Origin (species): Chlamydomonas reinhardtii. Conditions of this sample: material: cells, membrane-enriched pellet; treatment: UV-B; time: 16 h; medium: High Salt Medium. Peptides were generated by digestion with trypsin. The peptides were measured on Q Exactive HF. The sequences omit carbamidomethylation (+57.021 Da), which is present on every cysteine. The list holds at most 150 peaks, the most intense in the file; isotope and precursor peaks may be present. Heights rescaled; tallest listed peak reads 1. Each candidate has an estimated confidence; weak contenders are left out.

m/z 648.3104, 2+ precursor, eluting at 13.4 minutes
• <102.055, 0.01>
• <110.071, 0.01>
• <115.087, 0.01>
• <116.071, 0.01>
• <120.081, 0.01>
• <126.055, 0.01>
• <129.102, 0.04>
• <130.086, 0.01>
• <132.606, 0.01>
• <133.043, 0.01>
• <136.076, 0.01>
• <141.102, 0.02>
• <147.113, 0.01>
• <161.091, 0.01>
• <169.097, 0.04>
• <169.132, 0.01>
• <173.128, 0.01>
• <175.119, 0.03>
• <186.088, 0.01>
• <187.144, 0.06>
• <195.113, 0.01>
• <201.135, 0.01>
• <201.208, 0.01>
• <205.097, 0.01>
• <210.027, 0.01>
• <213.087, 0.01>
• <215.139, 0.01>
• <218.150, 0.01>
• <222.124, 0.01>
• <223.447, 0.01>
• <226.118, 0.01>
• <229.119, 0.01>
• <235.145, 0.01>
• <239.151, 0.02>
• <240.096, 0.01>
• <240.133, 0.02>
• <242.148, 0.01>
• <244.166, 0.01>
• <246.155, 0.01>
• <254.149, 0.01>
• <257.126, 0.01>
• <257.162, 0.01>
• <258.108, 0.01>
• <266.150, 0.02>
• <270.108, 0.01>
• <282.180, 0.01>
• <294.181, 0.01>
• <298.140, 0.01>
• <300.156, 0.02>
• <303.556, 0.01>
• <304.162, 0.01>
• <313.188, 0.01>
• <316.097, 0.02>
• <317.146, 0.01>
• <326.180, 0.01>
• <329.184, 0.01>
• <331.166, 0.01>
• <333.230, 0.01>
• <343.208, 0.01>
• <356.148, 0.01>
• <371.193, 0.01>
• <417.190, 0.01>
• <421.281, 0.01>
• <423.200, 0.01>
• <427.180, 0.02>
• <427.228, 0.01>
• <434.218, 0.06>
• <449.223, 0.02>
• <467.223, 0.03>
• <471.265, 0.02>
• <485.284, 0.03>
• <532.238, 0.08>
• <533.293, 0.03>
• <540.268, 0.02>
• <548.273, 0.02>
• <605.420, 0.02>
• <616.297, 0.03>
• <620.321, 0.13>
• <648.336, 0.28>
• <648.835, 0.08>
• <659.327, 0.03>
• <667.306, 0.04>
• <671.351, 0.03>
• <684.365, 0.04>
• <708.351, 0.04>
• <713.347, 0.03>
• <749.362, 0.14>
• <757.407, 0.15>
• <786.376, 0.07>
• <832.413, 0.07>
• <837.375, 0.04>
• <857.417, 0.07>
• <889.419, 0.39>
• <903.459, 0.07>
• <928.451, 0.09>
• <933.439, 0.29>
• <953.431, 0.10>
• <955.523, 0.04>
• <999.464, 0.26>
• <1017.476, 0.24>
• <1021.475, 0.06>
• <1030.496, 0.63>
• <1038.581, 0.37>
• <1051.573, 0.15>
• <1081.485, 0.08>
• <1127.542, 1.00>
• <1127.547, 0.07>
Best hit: TLQGM(+15.99)ESVCVR, 90%
Monoisotopic mass: 1294.6010 Da
Cleavages seen: 7 of 10
Source protein: T-complex protein 1 subunit delta (CHLRE_05g234639v5, A0A2K3DSK9)
Location: 429-439
Neutral mass: 1294.606 Da
Explained peaks: [(175.119, "y1"), (434.218, "y3"), (533.293, "y4"), (620.321, "y5"), (749.362, "y6"), (953.431, "y8"), (1081.485, "y9"), (215.139, "b2"), (257.162, "y2-NH3"), (417.190, "y3-NH3"), (889.419, "y8-CH4SO"), (1017.476, "y9-CH4SO"), (532.238, "y9-H2O++"), (187.144, "a2"), (102.055, "immonium E"), (133.043, "immonium C(cam)")]